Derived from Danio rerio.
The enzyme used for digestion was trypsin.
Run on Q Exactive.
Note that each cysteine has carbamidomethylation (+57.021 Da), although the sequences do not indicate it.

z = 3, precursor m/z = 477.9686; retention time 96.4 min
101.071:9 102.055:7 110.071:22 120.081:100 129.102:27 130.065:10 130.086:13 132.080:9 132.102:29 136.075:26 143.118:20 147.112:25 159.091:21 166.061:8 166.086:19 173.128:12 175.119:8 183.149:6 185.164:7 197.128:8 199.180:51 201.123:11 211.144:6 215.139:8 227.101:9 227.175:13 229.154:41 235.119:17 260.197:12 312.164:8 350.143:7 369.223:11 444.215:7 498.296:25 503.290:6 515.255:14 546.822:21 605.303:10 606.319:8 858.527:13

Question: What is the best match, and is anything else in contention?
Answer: {"IIIPHDVGLTILK": "99%"}

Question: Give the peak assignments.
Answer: y1 147.112; y2 260.197; y8 858.527; y9²⁺ 498.296; y10²⁺ 546.822; b2 227.175; y1-H2O 129.102; y1-NH3 130.086; y4-NH3²⁺ 229.154; a2 199.180; int PHD 350.143; immonium H 110.071